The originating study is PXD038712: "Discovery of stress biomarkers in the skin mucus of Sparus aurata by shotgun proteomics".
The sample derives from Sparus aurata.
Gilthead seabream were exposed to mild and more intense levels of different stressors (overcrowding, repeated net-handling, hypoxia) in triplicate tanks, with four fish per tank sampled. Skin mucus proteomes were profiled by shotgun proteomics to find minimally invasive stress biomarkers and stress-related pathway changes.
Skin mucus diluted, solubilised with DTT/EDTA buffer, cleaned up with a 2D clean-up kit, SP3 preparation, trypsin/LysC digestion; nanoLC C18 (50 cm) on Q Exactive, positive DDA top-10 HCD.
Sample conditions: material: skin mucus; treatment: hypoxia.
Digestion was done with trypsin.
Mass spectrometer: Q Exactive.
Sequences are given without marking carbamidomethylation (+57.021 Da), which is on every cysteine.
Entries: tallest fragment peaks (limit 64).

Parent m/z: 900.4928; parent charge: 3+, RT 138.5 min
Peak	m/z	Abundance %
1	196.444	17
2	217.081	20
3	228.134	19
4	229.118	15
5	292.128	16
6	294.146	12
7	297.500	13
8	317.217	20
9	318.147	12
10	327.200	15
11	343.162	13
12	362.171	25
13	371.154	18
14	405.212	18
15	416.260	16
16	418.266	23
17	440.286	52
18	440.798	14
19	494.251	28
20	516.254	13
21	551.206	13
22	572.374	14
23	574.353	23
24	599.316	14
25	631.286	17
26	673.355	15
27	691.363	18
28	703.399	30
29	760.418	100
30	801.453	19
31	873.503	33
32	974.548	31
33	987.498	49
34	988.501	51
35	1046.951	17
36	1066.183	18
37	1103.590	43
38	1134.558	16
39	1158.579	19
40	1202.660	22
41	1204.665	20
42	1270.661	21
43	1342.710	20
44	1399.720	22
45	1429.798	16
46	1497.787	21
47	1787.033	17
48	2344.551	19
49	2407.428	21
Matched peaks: 317.217 (y3 +AVK), 418.266 (y4 +T), 574.353 (y6 +GV), 703.399 (y7 +E), 760.418 (y8 +G), 873.503 (y9 +I), 974.548 (y10 +T), 1103.590 (y11 +E), 1202.660 (y12 +V), 1429.798 (y15 +AGV), 327.200 (b3 +KPT), 440.286 (b4 +L), 801.453 (b7 +PYT), 1270.661 (b12), 1497.787 (b15 +AGV), 217.081 (internal TD), 228.134 (internal VAG), 229.118 (internal VE), 343.162 (internal DVAG), 362.171 (internal PYT), 371.154 (internal PGTD), 673.355 (internal PTLPYT)
Sequence: KPTLPYTPGTDVAGVVETIGEGVTAVK
Match confidence: 0.90
Mods: none
Elemental formula: C121H199N29O40
Error: +5.1 ppm
Matched intensity: 53%
Residues whose order the peaks leave open: K1-T3, P5-T7, P8-V12, A13-V15, G22-V23, A25-K27